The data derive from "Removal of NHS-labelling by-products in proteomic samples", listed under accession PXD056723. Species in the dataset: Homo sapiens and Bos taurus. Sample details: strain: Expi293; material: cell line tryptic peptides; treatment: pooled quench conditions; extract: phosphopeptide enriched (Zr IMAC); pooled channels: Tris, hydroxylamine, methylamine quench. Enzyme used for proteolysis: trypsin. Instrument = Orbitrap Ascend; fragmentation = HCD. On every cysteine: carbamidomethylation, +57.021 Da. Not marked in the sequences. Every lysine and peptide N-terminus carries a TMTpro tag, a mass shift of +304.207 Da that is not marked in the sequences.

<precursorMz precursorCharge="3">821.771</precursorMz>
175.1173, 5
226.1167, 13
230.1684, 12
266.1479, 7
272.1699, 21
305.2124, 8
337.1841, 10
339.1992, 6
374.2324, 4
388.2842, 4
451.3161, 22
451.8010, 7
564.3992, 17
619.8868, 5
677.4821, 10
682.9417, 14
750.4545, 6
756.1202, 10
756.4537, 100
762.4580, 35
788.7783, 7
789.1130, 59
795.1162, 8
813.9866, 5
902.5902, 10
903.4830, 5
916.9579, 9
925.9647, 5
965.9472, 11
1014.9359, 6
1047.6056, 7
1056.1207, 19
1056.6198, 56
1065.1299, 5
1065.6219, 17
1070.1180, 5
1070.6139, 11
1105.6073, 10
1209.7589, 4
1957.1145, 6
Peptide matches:
1. S(ph)VVS(ph)FDKVKEPR | probable, 90%
Intensity explained: 21%; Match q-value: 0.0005; Protein: Scaffold attachment factor B1 (SAFB, Q15424); Location: 601-612; Organism: Homo sapiens
Marked peaks:
mz,ion
789.1130,precursor-H3PO4+++
272.1699,y2
682.9417,y6++
305.2124,whole tag
1047.6056,b10-H3PO4++
175.1173,y1
813.9866,y8++